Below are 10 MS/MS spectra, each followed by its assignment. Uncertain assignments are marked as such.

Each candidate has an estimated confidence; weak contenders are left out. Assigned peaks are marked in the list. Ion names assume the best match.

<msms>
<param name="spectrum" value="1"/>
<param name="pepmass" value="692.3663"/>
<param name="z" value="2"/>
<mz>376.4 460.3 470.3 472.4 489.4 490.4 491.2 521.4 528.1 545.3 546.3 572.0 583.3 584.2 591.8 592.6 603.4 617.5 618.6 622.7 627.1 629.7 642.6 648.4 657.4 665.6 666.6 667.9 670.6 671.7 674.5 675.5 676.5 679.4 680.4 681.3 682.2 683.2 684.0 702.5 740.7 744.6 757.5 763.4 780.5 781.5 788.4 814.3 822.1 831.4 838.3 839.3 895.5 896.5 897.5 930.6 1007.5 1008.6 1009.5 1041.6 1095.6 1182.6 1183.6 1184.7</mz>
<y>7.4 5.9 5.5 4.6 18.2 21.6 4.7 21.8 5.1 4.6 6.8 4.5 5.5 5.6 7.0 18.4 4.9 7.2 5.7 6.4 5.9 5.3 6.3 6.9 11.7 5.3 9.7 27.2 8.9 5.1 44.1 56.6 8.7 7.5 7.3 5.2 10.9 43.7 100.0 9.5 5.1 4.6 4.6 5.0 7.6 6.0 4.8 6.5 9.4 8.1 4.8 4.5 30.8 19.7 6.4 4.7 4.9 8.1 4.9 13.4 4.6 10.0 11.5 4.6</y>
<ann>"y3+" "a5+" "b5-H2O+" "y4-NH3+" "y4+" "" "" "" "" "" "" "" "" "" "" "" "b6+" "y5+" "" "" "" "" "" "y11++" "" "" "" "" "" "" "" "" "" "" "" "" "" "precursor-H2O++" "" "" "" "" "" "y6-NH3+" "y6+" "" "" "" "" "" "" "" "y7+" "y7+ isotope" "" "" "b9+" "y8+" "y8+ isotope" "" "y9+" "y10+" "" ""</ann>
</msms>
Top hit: SISSIDYQLTQK at M+1, strong
Modified residues: none
Calculated mass: 1381.7089 Da
Matched intensity: 27%
Measured neutral mass: 1382.718 Da (M+1 peak)

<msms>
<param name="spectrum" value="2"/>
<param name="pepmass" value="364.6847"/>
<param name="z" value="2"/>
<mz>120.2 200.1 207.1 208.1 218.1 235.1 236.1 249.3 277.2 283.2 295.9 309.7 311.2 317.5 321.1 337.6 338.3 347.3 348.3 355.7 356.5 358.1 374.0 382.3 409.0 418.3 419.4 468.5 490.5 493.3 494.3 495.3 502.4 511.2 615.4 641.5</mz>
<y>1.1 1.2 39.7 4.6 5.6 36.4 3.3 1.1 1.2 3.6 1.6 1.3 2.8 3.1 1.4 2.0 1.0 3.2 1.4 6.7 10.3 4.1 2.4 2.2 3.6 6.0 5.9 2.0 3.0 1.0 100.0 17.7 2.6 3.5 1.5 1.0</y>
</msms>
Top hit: unassigned
Measured neutral mass: 727.355 Da

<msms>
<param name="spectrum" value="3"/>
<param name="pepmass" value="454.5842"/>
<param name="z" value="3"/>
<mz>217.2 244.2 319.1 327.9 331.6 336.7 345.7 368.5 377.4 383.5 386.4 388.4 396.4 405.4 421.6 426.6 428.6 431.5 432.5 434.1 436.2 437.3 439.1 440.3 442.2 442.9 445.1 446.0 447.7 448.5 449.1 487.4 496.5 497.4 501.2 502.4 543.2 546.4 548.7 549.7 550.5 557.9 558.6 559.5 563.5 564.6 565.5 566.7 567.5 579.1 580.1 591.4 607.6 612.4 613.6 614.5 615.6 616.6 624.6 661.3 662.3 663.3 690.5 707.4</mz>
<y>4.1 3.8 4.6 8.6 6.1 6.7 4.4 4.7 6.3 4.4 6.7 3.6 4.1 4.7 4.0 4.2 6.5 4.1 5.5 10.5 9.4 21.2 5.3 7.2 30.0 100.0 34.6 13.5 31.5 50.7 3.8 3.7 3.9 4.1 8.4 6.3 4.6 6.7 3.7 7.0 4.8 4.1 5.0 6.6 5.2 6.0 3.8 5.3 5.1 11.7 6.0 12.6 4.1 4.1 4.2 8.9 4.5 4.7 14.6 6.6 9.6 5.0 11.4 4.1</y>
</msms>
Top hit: no reliable match
Measured neutral mass: 1360.731 Da

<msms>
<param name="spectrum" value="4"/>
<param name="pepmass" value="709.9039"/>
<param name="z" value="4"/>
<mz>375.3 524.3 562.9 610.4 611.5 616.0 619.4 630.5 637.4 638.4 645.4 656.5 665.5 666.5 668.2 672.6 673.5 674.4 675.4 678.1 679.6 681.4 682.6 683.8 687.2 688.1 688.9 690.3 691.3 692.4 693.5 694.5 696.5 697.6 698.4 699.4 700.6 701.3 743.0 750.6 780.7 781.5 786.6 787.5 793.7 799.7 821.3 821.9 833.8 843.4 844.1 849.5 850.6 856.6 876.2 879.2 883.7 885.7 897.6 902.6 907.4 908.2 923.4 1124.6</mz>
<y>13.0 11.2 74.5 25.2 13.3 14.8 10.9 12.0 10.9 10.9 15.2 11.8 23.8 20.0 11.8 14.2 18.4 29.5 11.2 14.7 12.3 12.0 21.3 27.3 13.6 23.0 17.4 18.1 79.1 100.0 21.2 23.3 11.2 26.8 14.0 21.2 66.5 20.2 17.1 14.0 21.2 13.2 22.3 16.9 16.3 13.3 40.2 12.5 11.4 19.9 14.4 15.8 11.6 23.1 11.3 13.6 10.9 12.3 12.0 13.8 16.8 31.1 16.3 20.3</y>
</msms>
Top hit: no peptide assigned
Measured neutral mass: 2835.586 Da

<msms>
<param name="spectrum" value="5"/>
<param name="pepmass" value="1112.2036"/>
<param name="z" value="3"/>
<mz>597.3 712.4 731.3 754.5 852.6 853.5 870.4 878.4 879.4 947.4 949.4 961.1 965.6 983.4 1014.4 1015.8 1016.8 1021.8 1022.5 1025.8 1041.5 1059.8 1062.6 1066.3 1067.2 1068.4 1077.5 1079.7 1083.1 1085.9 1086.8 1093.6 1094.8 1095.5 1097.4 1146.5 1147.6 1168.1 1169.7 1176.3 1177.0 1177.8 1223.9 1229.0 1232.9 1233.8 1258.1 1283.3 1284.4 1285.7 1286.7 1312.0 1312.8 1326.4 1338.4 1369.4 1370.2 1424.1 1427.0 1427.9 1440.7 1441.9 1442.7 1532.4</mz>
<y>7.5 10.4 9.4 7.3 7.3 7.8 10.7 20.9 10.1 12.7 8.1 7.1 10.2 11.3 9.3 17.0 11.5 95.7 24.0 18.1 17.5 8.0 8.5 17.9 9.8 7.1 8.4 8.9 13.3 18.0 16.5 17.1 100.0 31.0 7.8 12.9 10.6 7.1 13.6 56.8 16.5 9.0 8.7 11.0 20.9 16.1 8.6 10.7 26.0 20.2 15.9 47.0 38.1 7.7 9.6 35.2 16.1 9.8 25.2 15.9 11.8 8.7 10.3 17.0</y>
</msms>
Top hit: not identified
Measured neutral mass: 3333.589 Da

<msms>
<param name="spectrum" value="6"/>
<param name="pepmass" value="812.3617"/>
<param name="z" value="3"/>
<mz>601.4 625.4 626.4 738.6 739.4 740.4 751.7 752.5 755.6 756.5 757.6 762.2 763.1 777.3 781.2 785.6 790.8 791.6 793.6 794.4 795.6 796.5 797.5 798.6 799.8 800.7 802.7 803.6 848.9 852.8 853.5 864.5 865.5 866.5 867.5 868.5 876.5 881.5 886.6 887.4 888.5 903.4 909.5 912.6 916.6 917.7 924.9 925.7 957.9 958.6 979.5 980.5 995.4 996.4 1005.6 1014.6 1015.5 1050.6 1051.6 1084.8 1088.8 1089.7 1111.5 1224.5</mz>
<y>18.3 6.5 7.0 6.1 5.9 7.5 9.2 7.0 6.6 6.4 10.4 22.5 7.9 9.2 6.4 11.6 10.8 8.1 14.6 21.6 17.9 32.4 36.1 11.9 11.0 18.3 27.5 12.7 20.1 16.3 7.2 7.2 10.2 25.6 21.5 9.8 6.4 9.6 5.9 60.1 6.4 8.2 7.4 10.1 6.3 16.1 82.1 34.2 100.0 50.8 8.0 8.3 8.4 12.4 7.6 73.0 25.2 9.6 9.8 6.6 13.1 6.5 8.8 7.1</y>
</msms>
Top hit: no reliable match
Measured neutral mass: 2434.063 Da

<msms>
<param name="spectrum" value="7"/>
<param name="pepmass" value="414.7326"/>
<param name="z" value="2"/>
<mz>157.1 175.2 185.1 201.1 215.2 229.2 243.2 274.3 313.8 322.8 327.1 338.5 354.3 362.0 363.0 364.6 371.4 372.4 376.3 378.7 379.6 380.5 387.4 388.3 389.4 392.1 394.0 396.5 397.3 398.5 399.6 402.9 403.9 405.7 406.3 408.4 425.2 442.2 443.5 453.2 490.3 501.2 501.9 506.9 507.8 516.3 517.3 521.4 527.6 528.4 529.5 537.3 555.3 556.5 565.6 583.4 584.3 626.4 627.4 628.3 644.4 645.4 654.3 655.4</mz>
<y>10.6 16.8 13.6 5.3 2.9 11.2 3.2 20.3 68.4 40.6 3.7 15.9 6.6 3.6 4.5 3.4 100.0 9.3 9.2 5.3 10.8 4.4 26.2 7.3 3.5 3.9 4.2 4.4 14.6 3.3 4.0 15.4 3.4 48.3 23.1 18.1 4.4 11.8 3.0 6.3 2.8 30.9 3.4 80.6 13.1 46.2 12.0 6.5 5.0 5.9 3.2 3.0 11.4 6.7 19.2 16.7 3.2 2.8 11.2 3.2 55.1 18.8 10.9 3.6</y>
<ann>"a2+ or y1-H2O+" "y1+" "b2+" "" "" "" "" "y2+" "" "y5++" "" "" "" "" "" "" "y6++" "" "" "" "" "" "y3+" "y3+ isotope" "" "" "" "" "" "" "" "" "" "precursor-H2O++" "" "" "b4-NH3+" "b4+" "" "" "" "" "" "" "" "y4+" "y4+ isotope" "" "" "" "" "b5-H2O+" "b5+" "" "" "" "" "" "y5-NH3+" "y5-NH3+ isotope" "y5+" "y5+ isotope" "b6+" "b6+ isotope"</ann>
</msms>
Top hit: SPQELVR, strong
Modified residues: none
Calculated mass: 827.4501 Da
Matched intensity: 50%
Measured neutral mass: 827.451 Da

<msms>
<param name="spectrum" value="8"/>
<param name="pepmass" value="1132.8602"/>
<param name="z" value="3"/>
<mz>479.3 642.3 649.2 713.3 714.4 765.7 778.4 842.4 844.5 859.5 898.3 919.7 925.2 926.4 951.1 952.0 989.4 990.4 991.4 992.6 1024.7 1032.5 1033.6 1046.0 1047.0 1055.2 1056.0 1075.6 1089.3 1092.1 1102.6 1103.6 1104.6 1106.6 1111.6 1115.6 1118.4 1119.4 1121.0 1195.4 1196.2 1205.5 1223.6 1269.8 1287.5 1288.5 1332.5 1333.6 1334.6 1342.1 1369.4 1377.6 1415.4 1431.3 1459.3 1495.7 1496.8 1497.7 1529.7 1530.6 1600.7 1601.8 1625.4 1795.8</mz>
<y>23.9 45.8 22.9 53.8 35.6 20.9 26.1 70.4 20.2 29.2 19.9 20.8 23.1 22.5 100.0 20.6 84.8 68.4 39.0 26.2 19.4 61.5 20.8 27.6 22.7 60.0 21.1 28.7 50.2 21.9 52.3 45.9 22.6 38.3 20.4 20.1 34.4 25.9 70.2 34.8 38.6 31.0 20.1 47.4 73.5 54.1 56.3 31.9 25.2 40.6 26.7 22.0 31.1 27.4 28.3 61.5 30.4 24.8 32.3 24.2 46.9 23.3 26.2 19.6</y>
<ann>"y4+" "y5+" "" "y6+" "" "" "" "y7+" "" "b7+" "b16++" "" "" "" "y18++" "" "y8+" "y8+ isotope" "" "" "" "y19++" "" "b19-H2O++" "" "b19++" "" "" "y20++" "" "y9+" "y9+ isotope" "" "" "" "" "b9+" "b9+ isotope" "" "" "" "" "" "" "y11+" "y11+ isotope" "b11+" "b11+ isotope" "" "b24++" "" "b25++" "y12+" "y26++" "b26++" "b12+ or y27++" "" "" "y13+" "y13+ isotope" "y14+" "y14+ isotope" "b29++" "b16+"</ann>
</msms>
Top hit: YENKPNIC[+57.0215]VTLYGDGAANQGQLFEAYNM[+15.9949]AK at M+1, strong
Modified residues: carbamidomethylation on C8 and oxidation on M28
Calculated mass: 3394.5598 Da
Matched intensity: 63%
Measured neutral mass: 3395.559 Da (M+1 peak)

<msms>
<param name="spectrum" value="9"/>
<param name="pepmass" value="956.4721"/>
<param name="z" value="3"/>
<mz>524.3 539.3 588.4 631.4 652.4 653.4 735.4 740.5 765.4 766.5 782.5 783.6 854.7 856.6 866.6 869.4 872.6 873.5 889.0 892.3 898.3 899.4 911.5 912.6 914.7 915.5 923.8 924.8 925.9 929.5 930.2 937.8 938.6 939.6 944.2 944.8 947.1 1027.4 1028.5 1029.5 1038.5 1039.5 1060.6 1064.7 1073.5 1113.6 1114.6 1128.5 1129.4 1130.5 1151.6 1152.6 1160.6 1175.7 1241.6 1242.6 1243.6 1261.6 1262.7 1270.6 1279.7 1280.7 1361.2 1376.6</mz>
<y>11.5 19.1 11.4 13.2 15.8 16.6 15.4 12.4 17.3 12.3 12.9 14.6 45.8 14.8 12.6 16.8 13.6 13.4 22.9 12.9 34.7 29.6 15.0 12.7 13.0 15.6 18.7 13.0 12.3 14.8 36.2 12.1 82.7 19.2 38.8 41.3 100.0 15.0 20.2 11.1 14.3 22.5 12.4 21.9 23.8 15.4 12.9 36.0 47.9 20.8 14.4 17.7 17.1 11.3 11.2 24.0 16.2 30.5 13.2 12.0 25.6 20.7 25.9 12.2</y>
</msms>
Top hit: no confident match
Measured neutral mass: 2866.394 Da

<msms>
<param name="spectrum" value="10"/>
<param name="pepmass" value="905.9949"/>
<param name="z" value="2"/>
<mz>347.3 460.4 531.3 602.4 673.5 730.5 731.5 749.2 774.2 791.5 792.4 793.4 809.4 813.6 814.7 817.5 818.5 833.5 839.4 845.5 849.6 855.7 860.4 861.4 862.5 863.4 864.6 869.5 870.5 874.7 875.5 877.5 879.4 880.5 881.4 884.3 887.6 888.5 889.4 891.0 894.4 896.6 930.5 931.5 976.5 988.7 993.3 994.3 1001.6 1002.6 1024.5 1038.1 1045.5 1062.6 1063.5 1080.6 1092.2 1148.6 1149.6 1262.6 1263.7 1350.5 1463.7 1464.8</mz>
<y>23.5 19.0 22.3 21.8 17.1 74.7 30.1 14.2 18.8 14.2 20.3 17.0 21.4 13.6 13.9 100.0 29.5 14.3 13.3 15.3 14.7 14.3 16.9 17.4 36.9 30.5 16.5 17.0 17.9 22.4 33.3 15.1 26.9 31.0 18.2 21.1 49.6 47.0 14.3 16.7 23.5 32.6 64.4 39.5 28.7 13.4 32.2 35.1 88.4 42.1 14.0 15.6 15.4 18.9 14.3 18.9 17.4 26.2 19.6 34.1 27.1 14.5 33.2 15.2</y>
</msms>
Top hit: not identified
Measured neutral mass: 1809.975 Da

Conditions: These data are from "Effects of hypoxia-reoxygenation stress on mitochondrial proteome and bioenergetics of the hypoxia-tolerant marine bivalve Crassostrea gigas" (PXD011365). The sample was sourced from Magallana gigas. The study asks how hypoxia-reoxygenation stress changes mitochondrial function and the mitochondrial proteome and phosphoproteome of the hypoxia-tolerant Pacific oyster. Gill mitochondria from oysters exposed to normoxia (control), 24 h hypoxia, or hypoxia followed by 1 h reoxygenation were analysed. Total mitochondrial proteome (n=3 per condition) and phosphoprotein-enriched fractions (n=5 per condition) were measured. Sample details: material: gill mitochondria; extract: phosphoprotein-enriched mitochondrial proteins. Digest: trypsin. The fragment scans are low resolution (about ±0.5 m/z).